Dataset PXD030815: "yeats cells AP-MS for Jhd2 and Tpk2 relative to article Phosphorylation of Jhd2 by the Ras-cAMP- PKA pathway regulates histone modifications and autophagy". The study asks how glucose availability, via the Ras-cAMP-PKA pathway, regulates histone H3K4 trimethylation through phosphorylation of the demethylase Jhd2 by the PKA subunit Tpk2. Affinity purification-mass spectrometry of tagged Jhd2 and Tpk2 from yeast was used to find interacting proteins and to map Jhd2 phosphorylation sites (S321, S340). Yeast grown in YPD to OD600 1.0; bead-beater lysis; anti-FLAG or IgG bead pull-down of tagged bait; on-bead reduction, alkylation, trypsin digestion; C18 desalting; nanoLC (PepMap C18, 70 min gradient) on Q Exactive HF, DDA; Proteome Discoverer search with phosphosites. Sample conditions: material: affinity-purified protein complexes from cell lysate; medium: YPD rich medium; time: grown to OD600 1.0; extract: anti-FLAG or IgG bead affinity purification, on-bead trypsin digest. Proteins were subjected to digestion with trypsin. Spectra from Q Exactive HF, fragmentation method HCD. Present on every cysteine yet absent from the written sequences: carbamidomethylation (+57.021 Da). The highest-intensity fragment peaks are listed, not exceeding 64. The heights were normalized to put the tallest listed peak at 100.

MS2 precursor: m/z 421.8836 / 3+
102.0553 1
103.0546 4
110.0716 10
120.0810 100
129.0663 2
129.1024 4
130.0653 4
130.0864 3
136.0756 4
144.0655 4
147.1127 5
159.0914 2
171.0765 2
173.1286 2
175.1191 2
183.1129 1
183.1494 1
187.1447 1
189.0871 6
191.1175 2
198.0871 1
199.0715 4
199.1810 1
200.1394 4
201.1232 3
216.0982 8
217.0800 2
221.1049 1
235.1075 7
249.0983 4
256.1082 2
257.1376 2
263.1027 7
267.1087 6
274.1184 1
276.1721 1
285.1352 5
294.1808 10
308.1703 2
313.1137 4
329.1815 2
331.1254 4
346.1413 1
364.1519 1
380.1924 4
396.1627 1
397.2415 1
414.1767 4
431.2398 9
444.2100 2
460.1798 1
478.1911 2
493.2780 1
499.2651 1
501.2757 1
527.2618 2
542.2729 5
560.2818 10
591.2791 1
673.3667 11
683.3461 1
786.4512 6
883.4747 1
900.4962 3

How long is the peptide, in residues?
It has 10 residues.

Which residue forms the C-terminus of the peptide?
K, that is, lysine.

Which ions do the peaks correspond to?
[(147.11, "y1"), (294.18, "y2"), (431.24, "y3"), (560.28, "y4"), (673.37, "y5"), (786.45, "y6"), (900.50, "y7"), (501.28, "y8^2"), (263.10, "b2"), (364.15, "b3"), (478.19, "b4"), (591.28, "b5"), (129.10, "y1-H2O"), (130.09, "y1-NH3"), (276.17, "y2-H2O"), (542.27, "y4-H2O"), (883.47, "y7-NH3"), (346.14, "b3-H2O"), (460.18, "b4-H2O"), (235.11, "a2"), (189.09, "int DT-CO"), (198.09, "int TN-H2O"), (199.07, "int DT-H2O"), (216.10, "int TN"), (217.08, "int DT"), (249.10, "int EH-H2O"), (257.14, "int HF-CO"), (267.11, "int EH"), (285.14, "int HF"), (313.11, "int DTN-H2O"), (329.18, "int TNL"), (331.13, "int DTN"), (380.19, "int LEH"), (414.18, "int EHF"), (444.21, "int DTNL"), (493.28, "int LLEH"), (527.26, "int LEHF"), (102.06, "immonium E"), (110.07, "immonium H"), (120.08, "immonium F")]

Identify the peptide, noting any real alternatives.
FDTNLLEHFK [very high]

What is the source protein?
Ribosome-associated molecular chaperone SSB2 (SSB2, P40150), residues 236 to 245 (other genes whose proteins hold it: 1).

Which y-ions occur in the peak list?
y1, y2, y3, y4, y5, y6, y7 and y8.

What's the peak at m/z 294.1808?
The peak at m/z 294.1808 belongs to y2, i.e. the last 2 residues (FK), charge 1+.